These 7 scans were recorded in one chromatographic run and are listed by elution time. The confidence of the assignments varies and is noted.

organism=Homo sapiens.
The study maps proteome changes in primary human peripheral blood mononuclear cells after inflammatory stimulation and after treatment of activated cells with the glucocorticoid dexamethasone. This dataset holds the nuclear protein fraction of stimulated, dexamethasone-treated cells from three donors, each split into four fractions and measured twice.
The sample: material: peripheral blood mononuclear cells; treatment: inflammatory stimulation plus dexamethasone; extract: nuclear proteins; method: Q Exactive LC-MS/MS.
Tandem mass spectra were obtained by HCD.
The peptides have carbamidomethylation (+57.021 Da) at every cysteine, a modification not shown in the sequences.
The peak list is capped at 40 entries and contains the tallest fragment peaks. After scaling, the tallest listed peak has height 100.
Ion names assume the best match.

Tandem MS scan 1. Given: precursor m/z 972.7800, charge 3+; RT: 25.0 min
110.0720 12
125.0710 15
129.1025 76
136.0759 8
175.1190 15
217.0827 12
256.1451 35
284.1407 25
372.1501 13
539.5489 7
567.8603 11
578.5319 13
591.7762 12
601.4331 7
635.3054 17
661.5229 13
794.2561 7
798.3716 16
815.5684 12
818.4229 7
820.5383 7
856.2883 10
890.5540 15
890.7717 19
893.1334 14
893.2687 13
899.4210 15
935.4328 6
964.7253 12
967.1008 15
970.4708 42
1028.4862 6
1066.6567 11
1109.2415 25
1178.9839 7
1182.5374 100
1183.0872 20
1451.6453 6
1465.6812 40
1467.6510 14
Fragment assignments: 136.08 is Imm-Y | 175.12 is y1 | 217.08 is DT internal | 256.15 is PW-CO internal | 284.14 is PW internal | 372.15 is b5-H2O | 591.78 is y12++ | 635.31 is y7 | 798.37 is y8 | 899.42 is y9 | 967.10 is p-NH3+++ | 970.47 is y10 | 1182.54 is y12 | 1451.65 is b15 | 1465.68 is y14
Candidates:
  SGGTSQDTKASESSKPWPDATYGTGSASR [probable, 90%]
PTMs: none
Chemical formula: C120H186N36O49
Theoretical neutral mass: 2915.3169 Da
Share of listed intensity explained: 51%
Cleavages seen: 7 of 28
Species: Homo sapiens
Observed mass: 2915.318 Da
Stretches of unproven order: S1-K15, P16-W17, P18-D19, G23-S28

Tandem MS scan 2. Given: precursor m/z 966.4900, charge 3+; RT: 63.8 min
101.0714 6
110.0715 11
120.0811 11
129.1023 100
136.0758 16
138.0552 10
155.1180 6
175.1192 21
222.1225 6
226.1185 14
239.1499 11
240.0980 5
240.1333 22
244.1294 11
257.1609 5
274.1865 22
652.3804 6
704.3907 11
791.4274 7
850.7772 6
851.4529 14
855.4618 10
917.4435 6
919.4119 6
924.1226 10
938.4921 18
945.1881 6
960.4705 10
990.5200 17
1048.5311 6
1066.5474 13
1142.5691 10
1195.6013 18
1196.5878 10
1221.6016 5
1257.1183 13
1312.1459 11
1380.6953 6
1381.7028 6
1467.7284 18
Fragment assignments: 101.07 is Imm-Q | 120.08 is b2-H2O++ | 175.12 is y1 | 239.15 is b2-H2O | 240.13 is b2-NH3 | 244.13 is DK internal | 257.16 is b2 | 274.19 is y2 | 704.39 is y6 | 851.45 is y7 | 917.44 is b9 | 938.49 is y8 | 960.47 is p-NH3+++ | 990.52 is y18++ | 1048.53 is y9-H2O | 1066.55 is y9 | 1195.60 is y10 | 1312.15 is b25++ | 1380.70 is y12 | 1381.70 is y12 isotope | 1467.73 is y13
Candidates:
  KQQASASTDGVDKLSGKEQSFTSLEVR with an M+1 precursor [favoured, 65%]
  KQQ[+0.9840]ASASTDGVDKLSGKEQSFTSLEVR [outside chance, 15%]
  KQQASASTDGVDKLSGKEQ[+0.9840]SFTSLEVR [outside chance, 5%]
Observed mass: 2896.448 Da (M+1 peak)

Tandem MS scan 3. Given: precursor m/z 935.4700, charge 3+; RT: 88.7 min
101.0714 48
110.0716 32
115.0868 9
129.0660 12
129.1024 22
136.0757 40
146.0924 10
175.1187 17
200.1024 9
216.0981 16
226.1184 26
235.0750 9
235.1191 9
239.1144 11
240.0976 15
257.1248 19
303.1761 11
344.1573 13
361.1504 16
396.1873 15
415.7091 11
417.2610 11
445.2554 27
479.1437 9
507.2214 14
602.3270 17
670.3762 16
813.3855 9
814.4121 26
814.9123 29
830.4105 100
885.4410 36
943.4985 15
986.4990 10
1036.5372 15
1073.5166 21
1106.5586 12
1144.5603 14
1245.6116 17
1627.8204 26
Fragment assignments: 101.07 is Imm-Q | 110.07 is Imm-H | 136.08 is Imm-Y | 175.12 is y1 | 200.10 is QA internal | 216.10 is SQ internal | 226.12 is QP internal | 235.12 is PH internal | 257.12 is QQ internal | 303.18 is y2 | 344.16 is SQQ internal | 361.15 is b3-H2O | 415.71 is y7++ | 445.26 is PPHL internal | 507.22 is b4 | 813.39 is y7-NH3 | 814.41 is y14++ | 814.91 is y14++ isotope | 830.41 is y7 | 943.50 is y8 | 1036.54 is y18++ | 1106.56 is y9 | 1627.82 is y14
Candidates:
  YSQQPQPPHLPPQAQYLPSQSQQR with an M+1 precursor [probable, 90%]
PTMs: none
Chemical formula: C124H187N37O38
Theoretical neutral mass: 2802.3838 Da
Share of listed intensity explained: 68%
Cleavages seen: 8 of 23
Species: Homo sapiens
Observed mass: 2803.388 Da (M+1 peak)
Stretches of unproven order: Y1-Q4, P5-Q6, P7-L10, P11-Q15, P18-Q22
Further peaks fit a co-eluting peptide: SM[+15.9949]DEFTASTPADLGEAGR/2 at m/z 935.91, with 235.08 is b2 | 479.14 is b4 | 602.33 is y6 | 885.44 is y9 | 1073.52 is y11 | 1144.56 is y12 | 1245.61 is y13

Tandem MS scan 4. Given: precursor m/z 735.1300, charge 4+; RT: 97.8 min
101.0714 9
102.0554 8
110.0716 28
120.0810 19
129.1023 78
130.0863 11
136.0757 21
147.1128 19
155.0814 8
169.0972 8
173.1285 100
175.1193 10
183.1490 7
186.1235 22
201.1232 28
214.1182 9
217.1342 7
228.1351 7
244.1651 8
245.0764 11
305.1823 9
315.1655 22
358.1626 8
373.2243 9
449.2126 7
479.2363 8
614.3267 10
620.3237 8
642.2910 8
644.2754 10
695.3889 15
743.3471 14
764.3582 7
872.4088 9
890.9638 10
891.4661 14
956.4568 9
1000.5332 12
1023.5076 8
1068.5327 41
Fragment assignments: 101.07 is Imm-Q | 110.07 is Imm-H | 120.08 is Imm-F | 129.10 is y1-H2O | 130.09 is y1-NH3 | 136.08 is Imm-Y | 147.11 is y1 | 155.08 is PG internal | 173.13 is a2 | 186.12 is NV-CO internal | 201.12 is b2 | 214.12 is NV internal | 228.14 is LN internal | 305.18 is y3 | 315.17 is b3 | 373.22 is PFK internal | 449.21 is PVHD internal | 614.33 is PGSPFK internal | 620.32 is y6 | 872.41 is y8 | 890.96 is y17++ | 891.47 is y17++ isotope | 1068.53 is y10
Candidates:
  SLNVTYGGHQVPGSPFKVPVHDVTDASK with an M+1 precursor [probable, 90%]
PTMs: none
Chemical formula: C131H202N36O41
Theoretical neutral mass: 2935.4828 Da
Share of listed intensity explained: 76%
Cleavages seen: 8 of 27
Species: Homo sapiens
Observed mass: 2936.491 Da (M+1 peak)
Stretches of unproven order: S1-L2, V4-V11, P12-V18, P19-V20, H21-D22, V23-D25, A26-S27

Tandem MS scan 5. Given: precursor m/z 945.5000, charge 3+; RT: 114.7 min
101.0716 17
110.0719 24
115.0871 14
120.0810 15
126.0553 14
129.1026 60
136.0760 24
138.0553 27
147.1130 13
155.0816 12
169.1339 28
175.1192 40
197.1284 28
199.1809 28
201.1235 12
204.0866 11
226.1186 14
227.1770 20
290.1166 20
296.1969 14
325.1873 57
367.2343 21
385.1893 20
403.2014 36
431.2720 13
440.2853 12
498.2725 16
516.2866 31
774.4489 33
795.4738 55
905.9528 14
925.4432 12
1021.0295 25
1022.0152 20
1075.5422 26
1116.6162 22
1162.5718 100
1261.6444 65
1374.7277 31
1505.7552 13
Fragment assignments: 101.07 is Imm-Q | 175.12 is y1 | 290.12 is SAM internal | 403.20 is LSAM internal | 431.27 is y3 | 774.45 is y6 | 1075.54 is y9 | 1162.57 is y10 | 1261.64 is y11 | 1374.73 is y12 | 1505.76 is y13
Candidates:
  SKSANSTLRLLSAMLVSEGDLTEQKR [probable, 90%]
PTMs: none
Chemical formula: C118H208N36O42S
Theoretical neutral mass: 2833.4968 Da
Share of listed intensity explained: 37%
Cleavages seen: 8 of 25
Species: Homo sapiens
Observed mass: 2833.478 Da
Stretches of unproven order: S1-A13, E18-D20, L21-E23, Q24-K25

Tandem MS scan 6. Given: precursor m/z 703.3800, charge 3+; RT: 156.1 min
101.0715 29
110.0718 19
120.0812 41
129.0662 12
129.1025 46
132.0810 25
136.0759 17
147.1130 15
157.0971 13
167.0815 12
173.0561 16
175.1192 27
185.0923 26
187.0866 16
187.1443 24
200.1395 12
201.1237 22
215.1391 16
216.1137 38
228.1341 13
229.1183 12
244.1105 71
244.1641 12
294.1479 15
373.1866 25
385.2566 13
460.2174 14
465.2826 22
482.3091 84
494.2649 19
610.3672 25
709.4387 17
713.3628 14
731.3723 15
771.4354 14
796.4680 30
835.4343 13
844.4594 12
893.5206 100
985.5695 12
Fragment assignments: 101.07 is Imm-Q | 120.08 is Imm-F | 129.07 is AG internal | 157.10 is a2 | 167.08 is b2-H2O | 173.06 is GD internal | 175.12 is y1 | 185.09 is b2 | 200.14 is QV-CO internal | 201.12 is VT internal | 228.13 is QV internal | 373.19 is PFQ internal | 385.26 is y3 | 460.22 is b4 | 465.28 is y4-NH3 | 482.31 is y4 | 610.37 is y5 | 709.44 is y6 | 713.36 is b7-H2O | 731.37 is b7 | 796.47 is y7 | 844.46 is b8 | 893.52 is y8
Candidates:
  SPFQVTALAGDQPSVQPPLR [probable, 90%]
PTMs: none
Chemical formula: C94H150N26O29
Theoretical neutral mass: 2107.1062 Da
Share of listed intensity explained: 61%
Cleavages seen: 11 of 19
Species: Homo sapiens
Observed mass: 2107.118 Da
Stretches of unproven order: S1-P2, F3-Q4, V5-A7, A9-Q12, P18-L19

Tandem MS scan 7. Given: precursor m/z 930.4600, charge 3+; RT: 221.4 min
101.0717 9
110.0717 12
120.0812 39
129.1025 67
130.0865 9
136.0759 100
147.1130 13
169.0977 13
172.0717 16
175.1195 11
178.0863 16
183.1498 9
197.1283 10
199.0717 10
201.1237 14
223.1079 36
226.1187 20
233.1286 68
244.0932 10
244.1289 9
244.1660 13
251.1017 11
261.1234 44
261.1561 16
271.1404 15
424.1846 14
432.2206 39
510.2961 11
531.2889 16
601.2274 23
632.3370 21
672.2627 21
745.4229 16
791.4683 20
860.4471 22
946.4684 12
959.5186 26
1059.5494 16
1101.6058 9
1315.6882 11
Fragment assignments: 101.07 is Imm-Q | 129.10 is y1-H2O | 130.09 is y1-NH3 | 136.08 is Imm-Y | 147.11 is y1 | 223.11 is a2 | 244.13 is y2-NH3 | 251.10 is b2 | 261.16 is y2 | 271.14 is VGN internal | 424.18 is PYY internal | 432.22 is y4 | 531.29 is y5 | 632.34 is y6 | 745.42 is y7 | 860.45 is y8 | 959.52 is y9 | 1315.69 is y12
Candidates:
  YSPYYNTIDDLKDQIVDLTVGNNK with an M+1 precursor [favoured, 80%]
  YSPYYN[+0.9840]TIDDLKDQIVDLTVGNNK [outside chance, 10%]
Species: Homo sapiens
Observed mass: 2788.358 Da (M+1 peak)